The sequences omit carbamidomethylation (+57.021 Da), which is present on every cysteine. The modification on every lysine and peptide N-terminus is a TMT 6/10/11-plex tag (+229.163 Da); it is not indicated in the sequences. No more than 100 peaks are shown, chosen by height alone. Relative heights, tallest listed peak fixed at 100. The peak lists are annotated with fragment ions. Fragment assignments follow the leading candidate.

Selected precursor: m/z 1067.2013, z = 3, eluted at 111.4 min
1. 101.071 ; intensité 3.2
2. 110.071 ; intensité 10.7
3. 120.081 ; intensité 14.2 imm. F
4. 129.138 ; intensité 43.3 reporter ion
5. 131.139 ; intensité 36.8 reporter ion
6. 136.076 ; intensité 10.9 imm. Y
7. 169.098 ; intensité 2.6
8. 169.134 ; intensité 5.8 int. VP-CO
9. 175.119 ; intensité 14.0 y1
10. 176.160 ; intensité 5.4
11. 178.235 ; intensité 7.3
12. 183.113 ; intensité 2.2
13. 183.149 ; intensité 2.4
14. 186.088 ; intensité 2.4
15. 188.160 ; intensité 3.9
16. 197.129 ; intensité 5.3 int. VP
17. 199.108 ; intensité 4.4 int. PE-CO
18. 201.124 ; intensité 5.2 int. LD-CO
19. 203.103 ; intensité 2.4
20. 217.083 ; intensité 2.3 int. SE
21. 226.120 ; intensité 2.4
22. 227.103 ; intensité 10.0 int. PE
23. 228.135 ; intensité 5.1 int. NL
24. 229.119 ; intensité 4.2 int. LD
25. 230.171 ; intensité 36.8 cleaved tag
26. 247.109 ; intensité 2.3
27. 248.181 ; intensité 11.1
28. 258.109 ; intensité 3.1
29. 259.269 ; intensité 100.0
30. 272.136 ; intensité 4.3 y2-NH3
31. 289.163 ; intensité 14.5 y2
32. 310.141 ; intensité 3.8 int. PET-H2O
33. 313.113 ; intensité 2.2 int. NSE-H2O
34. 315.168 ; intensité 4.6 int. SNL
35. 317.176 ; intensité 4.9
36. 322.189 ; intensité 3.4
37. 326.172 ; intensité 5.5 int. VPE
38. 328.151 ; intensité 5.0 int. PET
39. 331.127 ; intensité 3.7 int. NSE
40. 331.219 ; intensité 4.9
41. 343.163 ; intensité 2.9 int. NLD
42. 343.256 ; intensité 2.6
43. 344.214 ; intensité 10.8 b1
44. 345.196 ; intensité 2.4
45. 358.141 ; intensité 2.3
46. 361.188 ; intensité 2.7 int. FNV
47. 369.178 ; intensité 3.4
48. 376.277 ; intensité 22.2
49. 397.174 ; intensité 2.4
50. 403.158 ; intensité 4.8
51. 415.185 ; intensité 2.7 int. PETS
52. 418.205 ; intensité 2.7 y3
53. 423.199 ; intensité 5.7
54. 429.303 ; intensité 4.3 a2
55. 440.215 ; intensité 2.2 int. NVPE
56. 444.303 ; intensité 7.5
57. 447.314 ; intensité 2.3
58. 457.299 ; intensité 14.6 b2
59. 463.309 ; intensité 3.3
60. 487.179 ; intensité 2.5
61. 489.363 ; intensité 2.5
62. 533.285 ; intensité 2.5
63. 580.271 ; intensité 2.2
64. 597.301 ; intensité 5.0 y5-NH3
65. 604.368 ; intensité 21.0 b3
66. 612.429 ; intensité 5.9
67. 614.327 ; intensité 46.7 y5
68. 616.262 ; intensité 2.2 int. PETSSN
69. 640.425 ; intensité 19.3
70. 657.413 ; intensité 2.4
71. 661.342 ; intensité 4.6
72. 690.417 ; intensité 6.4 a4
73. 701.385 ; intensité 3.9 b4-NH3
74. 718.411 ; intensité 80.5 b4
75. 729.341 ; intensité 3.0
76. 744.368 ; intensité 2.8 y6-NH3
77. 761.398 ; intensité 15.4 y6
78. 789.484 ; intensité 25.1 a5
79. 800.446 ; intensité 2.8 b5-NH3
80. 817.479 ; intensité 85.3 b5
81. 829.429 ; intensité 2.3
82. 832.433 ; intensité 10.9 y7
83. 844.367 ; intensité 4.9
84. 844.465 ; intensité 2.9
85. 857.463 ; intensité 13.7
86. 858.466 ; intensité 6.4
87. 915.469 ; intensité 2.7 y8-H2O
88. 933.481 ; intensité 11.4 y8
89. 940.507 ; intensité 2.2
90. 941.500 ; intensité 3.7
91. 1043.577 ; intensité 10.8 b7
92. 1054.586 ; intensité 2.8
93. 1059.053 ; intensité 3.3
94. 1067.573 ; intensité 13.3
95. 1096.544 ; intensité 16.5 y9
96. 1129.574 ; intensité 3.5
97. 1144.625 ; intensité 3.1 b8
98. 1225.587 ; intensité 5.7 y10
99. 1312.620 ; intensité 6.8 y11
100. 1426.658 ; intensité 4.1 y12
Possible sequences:
1. NLFNVPETSSNLDINSEYTAFPVENR [very high]
Mods: only the fixed ones; Molecular formula: C138[13C]4H216N35[15N]O48; Error: +4.6 ppm; Bonds covered: 18 of 25; Source protein: Global transcriptional regulator CodY (codY, P39779); Location: 78-103; Species: Bacillus subtilis

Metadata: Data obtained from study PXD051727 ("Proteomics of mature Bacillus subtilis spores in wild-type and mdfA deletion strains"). This one is from Bacillus subtilis PY79. Experimental condition: strain: PY79; material: mature spores; extract: high pH reversed-phase peptide fraction; fraction: 4. Digestion was done with trypsin. Which instrument? Orbitrap Fusion.